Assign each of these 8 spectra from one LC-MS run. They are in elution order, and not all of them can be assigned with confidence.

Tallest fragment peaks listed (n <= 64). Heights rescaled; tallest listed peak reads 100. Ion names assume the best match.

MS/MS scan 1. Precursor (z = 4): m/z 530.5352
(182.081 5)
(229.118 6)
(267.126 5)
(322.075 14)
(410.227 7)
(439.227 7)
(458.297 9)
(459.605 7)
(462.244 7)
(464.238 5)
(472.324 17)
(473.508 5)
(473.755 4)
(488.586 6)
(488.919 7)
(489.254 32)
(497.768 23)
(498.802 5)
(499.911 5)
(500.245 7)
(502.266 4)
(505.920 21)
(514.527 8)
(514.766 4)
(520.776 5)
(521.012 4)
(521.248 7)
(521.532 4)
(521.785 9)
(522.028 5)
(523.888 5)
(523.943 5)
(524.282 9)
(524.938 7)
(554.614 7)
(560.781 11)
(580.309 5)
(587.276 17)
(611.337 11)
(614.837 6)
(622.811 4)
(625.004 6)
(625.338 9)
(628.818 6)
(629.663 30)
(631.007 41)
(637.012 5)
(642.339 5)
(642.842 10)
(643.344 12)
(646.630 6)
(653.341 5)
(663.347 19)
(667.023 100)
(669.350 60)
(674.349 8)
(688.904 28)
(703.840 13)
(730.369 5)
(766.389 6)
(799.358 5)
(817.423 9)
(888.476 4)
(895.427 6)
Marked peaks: 458.30 (y4+); 614.84 (y10++); 410.23 (y10+++); 631.01 (y16+++); 473.51 (y16++++); 669.35 (y17+++ +D); 502.27 (y17++++); 229.12 (b2+ +ID); 628.82 (b11++); 462.24 (b12+++ +K); 554.61 (b14+++ +NY); 629.66 (b16+++ +PK); 663.35 (b17+++ +T); 473.76 (y16++++ M+1)
Sequence: IDAKYGKDIHDKNYPKTL (prob. 90%)
Elemental formula: C96H151N25O29
Intensity explained: 29%
Cleavages seen: 8 of 17
From protein: Histone H1 (ch1, Q39576)

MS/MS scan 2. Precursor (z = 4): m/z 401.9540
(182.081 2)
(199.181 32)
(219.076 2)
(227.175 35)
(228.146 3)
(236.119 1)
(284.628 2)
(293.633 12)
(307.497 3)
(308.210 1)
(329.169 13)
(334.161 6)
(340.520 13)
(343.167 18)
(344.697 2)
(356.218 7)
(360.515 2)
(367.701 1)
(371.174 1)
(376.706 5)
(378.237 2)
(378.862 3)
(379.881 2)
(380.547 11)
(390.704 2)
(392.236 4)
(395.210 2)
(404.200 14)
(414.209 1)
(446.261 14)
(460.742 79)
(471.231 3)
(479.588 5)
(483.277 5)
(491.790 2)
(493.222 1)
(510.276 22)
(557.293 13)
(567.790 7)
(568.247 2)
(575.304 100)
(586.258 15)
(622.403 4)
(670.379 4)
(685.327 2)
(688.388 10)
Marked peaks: 493.22 (y3+ +C[Carbamidomethyl]KW); 404.20 (y6++ +RSA); 460.74 (y7++ +I); 307.50 (y7+++); 510.28 (y8++ +V); 340.52 (y8+++); 567.79 (y9++ +D); 378.86 (y9+++); 228.15 (b2+ +AR); 414.21 (b4+ +EG); 471.23 (b5+ +G); 236.12 (b5++); 586.26 (b6+ +D); 293.63 (b6++); 685.33 (b7+ +V); 343.17 (b7++); 568.25 (b6-H2O+); 284.63 (b6-H2O++); 334.16 (b7-H2O++); 390.70 (b8-H2O++)
Sequence: AREGGDVIRSAC[Carbamidomethyl]KW (prob. 99%)
Elemental formula: C67H109N23O21S
Intensity explained: 42%
Cleavages seen: 7 of 13
From protein: Ribulose bisphosphate carboxylase large chain (rbcL, P00877)

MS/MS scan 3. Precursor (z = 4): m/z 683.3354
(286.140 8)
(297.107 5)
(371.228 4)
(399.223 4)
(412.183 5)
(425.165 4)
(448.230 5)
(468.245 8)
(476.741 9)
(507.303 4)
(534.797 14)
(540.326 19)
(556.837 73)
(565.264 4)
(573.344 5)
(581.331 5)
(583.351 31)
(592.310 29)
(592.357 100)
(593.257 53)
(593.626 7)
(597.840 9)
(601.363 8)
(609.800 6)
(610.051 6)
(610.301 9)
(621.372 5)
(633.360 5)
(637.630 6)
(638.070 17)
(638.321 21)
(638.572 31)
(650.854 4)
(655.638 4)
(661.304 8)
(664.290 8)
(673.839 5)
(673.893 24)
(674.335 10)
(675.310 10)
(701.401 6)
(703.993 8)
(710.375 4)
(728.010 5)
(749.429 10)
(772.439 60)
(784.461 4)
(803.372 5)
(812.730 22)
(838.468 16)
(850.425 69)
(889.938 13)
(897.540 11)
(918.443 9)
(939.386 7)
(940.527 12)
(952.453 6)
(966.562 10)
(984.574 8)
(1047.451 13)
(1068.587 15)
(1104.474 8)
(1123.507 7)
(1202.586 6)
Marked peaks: 621.37 (y5+); 749.43 (y6+ +Q); 889.94 (y16++); 593.63 (y16+++); 918.44 (y17++ +G); 448.23 (b9++); 476.74 (b10++ +G); 637.63 (b19+++); 661.30 (b20+++ +A); 703.99 (b21+++ +Q); 812.73 (b24+++ +ARV); 850.43 (b25+++ +I)
Sequence: PKAAPTEEAGPSGRTEDDTAQARVIY (prob. 90%)
Elemental formula: C115H184N34O43
Intensity explained: 18%
Cleavages seen: 7 of 25
From protein: Uncharacterized protein (CHLRE_08g368500v5, A8J450)

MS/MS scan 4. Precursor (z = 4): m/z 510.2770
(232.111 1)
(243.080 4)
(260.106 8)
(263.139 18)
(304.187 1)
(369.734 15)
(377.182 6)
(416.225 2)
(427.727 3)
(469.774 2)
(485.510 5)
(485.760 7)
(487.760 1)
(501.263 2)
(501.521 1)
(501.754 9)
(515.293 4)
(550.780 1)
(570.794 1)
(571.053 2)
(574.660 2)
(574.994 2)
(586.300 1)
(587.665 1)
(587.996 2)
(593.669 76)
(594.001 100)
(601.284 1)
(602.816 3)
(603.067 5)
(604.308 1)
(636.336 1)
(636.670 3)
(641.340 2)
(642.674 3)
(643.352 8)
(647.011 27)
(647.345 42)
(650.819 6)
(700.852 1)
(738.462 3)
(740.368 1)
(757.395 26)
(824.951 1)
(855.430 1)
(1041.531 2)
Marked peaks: 738.46 (y6+); 369.73 (y6++); 469.77 (y8++ +AE); 574.66 (y15+++); 593.67 (y16+++ +G); 647.01 (y17+++ +C[Carbamidomethyl]); 485.51 (y17++++); 260.11 (b2+ +VC[Carbamidomethyl]); 550.78 (b10++); 586.30 (b11++ +A); 650.82 (b12++ +E); 636.34 (b17+++); 232.11 (a2+); 485.76 (y17++++ M+1); 574.99 (y15+++ M+1); 594.00 (y16+++ M+1); 647.35 (y17+++ M+1)
Sequence: VC[Carbamidomethyl]GSQIRIGEAEPPRQKL (prob. 90%)
Elemental formula: C86H148N28O27S
Intensity explained: 72%
Cleavages seen: 7 of 17

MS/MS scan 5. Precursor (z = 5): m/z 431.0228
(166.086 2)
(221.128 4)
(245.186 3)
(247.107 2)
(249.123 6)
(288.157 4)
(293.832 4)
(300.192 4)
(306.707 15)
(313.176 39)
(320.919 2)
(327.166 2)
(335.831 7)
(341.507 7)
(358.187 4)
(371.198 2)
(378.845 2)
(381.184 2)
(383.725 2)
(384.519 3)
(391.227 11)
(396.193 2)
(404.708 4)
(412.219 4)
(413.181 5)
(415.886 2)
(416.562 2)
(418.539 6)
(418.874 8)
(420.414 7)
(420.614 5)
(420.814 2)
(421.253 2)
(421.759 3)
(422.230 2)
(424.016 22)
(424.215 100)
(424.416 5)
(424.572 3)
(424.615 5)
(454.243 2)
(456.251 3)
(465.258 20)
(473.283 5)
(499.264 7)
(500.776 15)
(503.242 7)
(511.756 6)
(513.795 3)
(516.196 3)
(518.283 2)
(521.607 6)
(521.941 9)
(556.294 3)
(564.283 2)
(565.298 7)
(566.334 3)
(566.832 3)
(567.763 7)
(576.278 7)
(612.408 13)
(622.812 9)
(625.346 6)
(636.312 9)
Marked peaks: 383.73 (y6++); 465.26 (y7++ +Y); 500.78 (y8++ +A); 565.30 (y9++ +E); 622.81 (y10++ +D); 404.71 (b6++); 454.24 (b7++ +V); 511.76 (b8++ +D); 341.51 (b8+++); 576.28 (b9++ +E); 384.52 (b9+++); 456.25 (y7-H2O++); 556.29 (y9-H2O++); 396.19 (b6-NH3++); 503.24 (b8-NH3++); 567.76 (b9-NH3++)
Sequence: KYHLHEVDEAYNKIKTY (prob. 90%)
Elemental formula: C99H147N25O29
Intensity explained: 22%
Cleavages seen: 6 of 16
From protein: Fe-assimilating protein 1 (h43, Q9LD42)

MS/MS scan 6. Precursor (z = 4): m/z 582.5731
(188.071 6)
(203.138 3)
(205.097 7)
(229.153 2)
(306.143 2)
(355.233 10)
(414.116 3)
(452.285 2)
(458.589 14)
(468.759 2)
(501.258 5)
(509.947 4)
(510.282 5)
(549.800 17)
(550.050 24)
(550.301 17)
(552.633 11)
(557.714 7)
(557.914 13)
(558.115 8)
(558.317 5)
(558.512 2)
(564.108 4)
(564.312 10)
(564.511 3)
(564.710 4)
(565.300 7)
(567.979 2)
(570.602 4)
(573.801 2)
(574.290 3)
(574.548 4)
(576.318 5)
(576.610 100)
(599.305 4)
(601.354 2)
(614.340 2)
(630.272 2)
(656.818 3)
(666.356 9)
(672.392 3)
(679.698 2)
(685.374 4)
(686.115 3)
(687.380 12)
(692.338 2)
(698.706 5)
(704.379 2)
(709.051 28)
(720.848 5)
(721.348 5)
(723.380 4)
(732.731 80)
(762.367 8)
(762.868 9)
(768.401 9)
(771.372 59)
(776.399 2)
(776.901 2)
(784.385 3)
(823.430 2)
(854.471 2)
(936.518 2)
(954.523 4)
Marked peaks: 203.14 (y2+ +AL); 601.35 (y6+); 672.39 (y7+ +A); 954.52 (y10+ +PGQ); 687.38 (b12++); 458.59 (b12+++); 509.95 (b14+++ +PG); 552.63 (b15+++ +Q); 576.32 (b16+++ +A); 685.37 (b19+++ +LDV); 709.05 (b20+++ +A); 732.73 (b21+++ +A); 355.23 (y4-H2O+); 936.52 (y10-H2O+); 614.34 (b11-H2O++); 510.28 (b14+++ M+1)
Sequence: KLKDRAAVEAYQPGQALDVAAL (prob. 90%)
Elemental formula: C103H171N29O32
Intensity explained: 32%
Cleavages seen: 7 of 21
From protein: Large ribosomal subunit protein uL3c (CHLRE_48g761197v5, A8JE35)

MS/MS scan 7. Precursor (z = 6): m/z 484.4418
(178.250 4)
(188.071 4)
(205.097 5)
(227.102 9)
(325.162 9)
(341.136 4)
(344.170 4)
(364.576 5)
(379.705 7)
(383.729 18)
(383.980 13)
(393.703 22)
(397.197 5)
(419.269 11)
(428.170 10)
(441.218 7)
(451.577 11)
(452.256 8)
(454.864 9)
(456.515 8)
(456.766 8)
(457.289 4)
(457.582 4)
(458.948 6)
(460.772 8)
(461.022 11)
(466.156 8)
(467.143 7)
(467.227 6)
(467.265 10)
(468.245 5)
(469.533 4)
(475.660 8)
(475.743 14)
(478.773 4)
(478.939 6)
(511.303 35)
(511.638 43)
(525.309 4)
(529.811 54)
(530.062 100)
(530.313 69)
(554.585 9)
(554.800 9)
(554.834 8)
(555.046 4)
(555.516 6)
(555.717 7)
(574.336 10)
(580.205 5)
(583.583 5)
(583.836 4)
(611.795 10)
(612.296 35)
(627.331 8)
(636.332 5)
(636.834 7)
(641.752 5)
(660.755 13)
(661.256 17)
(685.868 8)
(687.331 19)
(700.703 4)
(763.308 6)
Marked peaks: 511.30 (y14+++); 687.33 (b6+); 344.17 (b6++); 393.70 (b7++ +V); 636.33 (b11++); 685.87 (b12++ +V); 457.58 (b12+++); 530.31 (y4-NH3+); 627.33 (b11-H2O++); 511.64 (y14+++ M+1); 636.83 (b11++ M+1)
Sequence: [Acetyl]-SKISNDVLRESVSALVEGAKTKPRKF (prob. 60%)

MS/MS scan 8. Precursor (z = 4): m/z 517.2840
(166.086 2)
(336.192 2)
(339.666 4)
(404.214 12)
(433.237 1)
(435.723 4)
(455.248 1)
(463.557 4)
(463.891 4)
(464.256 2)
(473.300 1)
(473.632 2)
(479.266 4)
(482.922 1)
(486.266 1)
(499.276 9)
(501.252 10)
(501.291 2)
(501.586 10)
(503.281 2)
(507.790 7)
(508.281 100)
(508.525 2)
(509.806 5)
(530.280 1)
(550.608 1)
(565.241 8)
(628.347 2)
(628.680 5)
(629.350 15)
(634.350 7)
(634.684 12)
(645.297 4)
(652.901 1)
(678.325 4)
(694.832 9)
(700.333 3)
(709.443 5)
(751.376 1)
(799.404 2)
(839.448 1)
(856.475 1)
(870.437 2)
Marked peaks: 166.09 (y1+ +F); 634.35 (b16+++); 464.26 (b7-H2O++); 634.68 (b16+++ M+1)
Sequence: RQRYLDLIANSDVRSIF (prob. 40%)

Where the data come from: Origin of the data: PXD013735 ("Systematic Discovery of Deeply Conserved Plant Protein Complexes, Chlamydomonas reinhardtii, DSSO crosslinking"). Sampled organism(s): Chlamydomonas reinhardtii. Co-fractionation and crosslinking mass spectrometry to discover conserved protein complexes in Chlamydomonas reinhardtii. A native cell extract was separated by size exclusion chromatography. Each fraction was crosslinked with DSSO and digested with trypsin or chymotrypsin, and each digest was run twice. Experimental condition: run type: fraction series; strain: UTEX 90; material: whole-cell native extract; treatment: DSSO crosslinking (0.5 mM, 1 hour); extract: size exclusion chromatography fraction of native extract; fraction: SEC fraction 14. The proteins had been digested by chymotrypsin. Which instrument and fragmentation? Orbitrap Fusion Lumos and CID.